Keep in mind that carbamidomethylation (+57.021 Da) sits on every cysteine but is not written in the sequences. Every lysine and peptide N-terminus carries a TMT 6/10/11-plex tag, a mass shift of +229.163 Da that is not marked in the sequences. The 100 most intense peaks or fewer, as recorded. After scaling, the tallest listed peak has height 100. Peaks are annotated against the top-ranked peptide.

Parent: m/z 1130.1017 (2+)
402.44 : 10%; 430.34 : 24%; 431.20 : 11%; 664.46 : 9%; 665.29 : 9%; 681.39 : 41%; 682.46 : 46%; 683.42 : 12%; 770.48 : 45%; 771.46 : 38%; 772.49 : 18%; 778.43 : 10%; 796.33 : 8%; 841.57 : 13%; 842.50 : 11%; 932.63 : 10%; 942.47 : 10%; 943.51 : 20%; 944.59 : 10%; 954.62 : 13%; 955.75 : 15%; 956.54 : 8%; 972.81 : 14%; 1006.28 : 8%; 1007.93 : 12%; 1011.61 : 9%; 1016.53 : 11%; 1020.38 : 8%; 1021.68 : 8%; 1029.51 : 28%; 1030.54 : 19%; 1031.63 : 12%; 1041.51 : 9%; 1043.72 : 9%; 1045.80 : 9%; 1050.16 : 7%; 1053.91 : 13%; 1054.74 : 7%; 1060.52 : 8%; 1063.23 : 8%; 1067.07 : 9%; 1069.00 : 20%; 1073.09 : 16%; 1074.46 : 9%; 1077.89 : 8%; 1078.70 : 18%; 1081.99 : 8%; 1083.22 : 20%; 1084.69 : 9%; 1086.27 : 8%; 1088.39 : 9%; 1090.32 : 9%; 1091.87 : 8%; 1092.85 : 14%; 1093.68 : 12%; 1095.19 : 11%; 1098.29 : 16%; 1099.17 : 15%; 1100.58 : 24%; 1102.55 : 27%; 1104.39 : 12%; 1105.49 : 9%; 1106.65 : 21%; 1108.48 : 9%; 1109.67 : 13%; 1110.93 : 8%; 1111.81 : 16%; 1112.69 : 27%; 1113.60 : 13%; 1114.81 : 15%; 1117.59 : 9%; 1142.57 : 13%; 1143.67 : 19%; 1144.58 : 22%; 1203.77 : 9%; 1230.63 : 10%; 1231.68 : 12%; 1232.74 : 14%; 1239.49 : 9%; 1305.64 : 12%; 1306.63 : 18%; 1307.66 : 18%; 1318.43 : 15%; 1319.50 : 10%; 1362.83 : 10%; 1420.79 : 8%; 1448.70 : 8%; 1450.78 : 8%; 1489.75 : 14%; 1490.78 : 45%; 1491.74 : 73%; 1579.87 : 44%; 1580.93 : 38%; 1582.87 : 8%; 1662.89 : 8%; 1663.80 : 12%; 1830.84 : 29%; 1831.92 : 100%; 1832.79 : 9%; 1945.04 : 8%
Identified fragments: 681.39: y6, 942.47: y8 +FN, 1029.51: y9 +S, 1142.57: y10 +L, 1305.64: y11 +Y, 1489.75: y13 +AL, 430.34: b2 +SL, 770.48: b6, 841.57: b7 +A, 954.62: b8 +L, 1117.59: b9 +Y, 1230.63: b10 +L, 664.46: y6-NH3, 778.43: y7-NH3, 402.44: a2, 1030.54: y9 M+1
Peptide: SLPAGDALYLSFNPPQPSR
Est. probability: 90%
Next best: n/a
Modified residues: only the fixed ones
Chemical formula: C100[13C]4H160N25[15N]O30
Intensity explained: 17%
Bond coverage: 8 of 18
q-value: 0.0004
From protein: Rho guanine nucleotide exchange factor 2 (ARHGEF2, Q92974)
Protein positions: 886-904
Observed mass: 2258.189 Da

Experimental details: Species sampled: Homo sapiens. Sample details: fraction: 17. Digestion was done with trypsin. The instrument in this experiment was Orbitrap Fusion Lumos; ions were fragmented by CID. Fragment tolerance: 0.5 m/z.